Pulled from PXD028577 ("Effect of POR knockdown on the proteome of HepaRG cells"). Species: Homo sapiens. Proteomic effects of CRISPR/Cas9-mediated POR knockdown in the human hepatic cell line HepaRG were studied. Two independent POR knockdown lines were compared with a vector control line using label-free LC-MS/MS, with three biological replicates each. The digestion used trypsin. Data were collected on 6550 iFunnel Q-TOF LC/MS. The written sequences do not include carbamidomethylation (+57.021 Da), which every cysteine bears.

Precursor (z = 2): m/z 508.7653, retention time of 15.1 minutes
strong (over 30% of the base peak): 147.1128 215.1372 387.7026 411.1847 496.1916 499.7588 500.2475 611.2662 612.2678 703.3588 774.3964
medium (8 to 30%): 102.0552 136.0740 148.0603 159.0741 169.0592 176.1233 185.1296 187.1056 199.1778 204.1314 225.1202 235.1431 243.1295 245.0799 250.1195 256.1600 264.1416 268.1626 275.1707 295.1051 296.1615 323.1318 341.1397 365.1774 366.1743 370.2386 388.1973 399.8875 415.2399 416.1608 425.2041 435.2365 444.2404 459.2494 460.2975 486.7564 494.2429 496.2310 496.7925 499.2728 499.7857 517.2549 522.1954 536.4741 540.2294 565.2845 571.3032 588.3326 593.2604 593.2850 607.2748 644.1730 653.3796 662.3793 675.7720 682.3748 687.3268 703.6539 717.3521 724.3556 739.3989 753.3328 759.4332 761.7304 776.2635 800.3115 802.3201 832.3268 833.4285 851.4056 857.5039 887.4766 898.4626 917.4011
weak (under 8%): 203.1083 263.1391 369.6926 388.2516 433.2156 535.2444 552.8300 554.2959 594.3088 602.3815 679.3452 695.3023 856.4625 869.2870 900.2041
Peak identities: 147.1128 is y_1 +K; 275.1707 is y_2 +Q; 388.2516 is y_3 +L; 588.3326 is y_5 +EA; 703.3588 is y_6 +D; 774.3964 is y_7 +A; 387.7026 is y_7^2; 887.4766 is y_8 +L; 444.2404 is y_8^2; 243.1295 is b_2 +EL; 571.3032 is y_5-NH3; 435.2365 is y_8-H2O^2; 225.1202 is b_2-H2O; 296.1615 is b_3-H2O; 411.1847 is b_4-H2O; 540.2294 is b_5-H2O; 611.2662 is b_6-H2O; 724.3556 is b_7-H2O; 102.0552 is a_1; 215.1372 is a_2; 499.7588 is prec-H2O^2; 500.2475 is prec-NH3^2
Best hit: ELADEALQK (confidence 0.99)
Elemental formula: C43H73N11O17
Calculated mass: 1015.5186 Da
Mass error: -2.5 ppm
Share of listed intensity explained: 39%
Cleavages seen: 7 of 8
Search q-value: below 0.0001
Protein: Acetyl-coenzyme A synthetase, cytoplasmic (ACSS2, Q9NR19)
Position in protein: 228-236
Species: Homo sapiens
Measured neutral mass: 1015.516 Da
Residues the ladder does not order: E5-A6